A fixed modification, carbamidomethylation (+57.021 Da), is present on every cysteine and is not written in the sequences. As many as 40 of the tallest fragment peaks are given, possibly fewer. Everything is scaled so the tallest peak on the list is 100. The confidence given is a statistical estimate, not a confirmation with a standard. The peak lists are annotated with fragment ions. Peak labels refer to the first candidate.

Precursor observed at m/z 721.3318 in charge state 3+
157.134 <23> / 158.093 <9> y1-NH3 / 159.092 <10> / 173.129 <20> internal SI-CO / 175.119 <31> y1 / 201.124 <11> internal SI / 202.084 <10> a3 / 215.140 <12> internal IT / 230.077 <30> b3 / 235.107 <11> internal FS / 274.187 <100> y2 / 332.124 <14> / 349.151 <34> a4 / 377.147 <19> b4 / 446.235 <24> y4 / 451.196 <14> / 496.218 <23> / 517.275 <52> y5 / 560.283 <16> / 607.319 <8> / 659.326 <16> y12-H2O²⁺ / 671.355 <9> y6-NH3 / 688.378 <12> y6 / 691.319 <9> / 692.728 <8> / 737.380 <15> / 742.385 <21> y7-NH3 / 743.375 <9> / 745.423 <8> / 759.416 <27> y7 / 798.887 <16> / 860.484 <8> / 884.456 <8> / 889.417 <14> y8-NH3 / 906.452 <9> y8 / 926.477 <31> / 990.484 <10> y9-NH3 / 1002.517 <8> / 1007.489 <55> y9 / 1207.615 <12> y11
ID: GGDFFSSEQSITM[+15.9949]AK[+43.0058]AGDVR, 90%
Mods: oxidation on M13 and carbamylation on K15 | Chemical formula: C90H140N26O34S | Calculated mass: 2160.9746 Da | Mass error: -0.5 ppm | Neutral mass: 2160.974 Da | Stretches of unproven order: G1-D3, F5-Q9, S10-I11, G17-D18

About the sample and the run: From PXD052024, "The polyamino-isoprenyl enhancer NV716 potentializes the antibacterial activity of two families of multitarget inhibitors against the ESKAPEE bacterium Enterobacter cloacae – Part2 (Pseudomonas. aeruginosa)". The sample is from Pseudomonas aeruginosa BWHPSA046. Recorded for this sample: strain: PAO1; material: total cell lysate; extract: streptavidin enrichment of desthiobiotin-clicked proteins. The proteins were cleaved with trypsin. The measurements were made on Q Exactive Plus. The peak lists were processed by MaxQuant, which moves fragments of known charge to their 1+ m/z.